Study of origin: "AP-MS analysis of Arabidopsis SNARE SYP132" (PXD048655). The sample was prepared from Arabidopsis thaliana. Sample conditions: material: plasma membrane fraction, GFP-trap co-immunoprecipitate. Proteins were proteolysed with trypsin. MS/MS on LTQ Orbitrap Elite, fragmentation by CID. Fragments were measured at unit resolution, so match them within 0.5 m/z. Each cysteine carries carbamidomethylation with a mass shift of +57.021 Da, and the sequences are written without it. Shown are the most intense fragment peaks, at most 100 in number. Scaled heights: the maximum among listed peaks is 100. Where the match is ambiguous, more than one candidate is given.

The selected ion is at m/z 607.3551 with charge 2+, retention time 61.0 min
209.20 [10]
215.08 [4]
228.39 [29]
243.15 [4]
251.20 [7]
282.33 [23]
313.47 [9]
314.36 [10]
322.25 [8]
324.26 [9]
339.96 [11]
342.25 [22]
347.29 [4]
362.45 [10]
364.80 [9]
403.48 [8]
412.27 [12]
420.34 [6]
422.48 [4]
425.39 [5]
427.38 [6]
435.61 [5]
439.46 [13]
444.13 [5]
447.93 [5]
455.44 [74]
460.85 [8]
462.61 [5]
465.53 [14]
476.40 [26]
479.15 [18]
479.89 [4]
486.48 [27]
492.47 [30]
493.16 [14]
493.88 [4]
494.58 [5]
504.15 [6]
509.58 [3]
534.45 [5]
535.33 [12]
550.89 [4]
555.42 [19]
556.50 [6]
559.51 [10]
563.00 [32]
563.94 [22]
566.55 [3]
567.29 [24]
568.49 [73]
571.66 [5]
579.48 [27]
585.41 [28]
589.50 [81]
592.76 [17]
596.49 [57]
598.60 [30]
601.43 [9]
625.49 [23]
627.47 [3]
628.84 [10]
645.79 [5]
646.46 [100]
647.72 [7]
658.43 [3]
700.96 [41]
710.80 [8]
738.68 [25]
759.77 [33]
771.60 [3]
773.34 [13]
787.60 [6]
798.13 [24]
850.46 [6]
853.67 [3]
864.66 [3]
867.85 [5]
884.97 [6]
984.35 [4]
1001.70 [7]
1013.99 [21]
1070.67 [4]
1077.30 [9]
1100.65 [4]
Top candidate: IRNALGLSQNK
Estimated confidence: 0.90
Formula: C51H92N18O16 | Theoretical neutral mass: 1212.6939 Da | Mass error: +1.5 ppm | Backbone bonds with an ion: 4 of 10 | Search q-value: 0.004 | Neutral mass: 1212.696 Da | Order not shown by the fragments: I1-A4, S8-K11
Annotated peaks: 646.46 = y6, 589.50 = y5, 455.44 = b4, 568.49 = b5, 759.77 = y7, 598.60 = precursor-18^2+, 476.40 = y4, 738.68 = b7, 625.49 = b6, 313.47 = b6^2+, 427.38 = a4